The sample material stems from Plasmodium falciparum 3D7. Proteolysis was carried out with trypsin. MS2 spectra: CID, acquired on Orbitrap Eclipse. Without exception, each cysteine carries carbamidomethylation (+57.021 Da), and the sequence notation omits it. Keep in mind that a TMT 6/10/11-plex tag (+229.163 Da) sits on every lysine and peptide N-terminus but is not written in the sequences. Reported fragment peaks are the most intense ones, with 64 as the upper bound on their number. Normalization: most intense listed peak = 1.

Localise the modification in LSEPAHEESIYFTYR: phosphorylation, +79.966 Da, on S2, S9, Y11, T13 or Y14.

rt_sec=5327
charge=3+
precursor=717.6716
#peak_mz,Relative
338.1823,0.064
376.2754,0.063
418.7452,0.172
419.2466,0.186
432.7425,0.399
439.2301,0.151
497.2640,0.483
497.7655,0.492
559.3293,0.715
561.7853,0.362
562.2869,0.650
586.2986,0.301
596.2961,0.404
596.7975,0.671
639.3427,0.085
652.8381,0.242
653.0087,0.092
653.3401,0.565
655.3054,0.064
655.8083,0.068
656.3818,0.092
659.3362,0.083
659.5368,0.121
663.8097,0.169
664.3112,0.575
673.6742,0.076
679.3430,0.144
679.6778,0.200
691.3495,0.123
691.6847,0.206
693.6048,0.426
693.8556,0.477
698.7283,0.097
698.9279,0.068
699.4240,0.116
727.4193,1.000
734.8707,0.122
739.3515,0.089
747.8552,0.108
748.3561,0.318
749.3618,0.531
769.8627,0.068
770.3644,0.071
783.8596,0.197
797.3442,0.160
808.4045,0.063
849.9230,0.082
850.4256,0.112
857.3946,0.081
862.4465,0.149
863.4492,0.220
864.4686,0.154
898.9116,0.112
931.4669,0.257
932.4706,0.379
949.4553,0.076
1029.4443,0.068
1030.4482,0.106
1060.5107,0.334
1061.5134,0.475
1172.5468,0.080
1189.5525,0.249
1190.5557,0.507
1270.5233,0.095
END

Placement on S9 fits y5 at 749.3618 and y6 at 862.4465; placement on Y11 does not. Judged by y3 at 439.2301, y4 at 586.2986 and y5 at 749.3618, the fit is to S9 and not to T13. Putting the modification on S9 matches y3 at 439.2301, y4 at 586.2986 and y5 at 749.3618; putting it on Y14 does not. The modified residue is S9: LSEPAHEES[Phospho]IYFTYR.

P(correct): 99%
Labelled peaks: y2 338.1823 | y3 439.2301 | y4 586.2986 | y5 749.3618 | y6 862.4465 | y7 1029.4443 | b3 559.3293 | b4 656.3818 | b5 727.4193 | b6++ 432.7425 | b7++ 497.2640 | b8++ 561.7853 | y7-H3PO4 931.4669 | y8-H3PO4 1060.5107 | y9-H3PO4 1189.5525 | y10-H3PO4++ 663.8097 | y12-H3PO4++ 747.8552 | b9-H3PO4++ 596.2961 | b10-H3PO4++ 652.8381 | a5 699.4240 | b7++ M+1 497.7655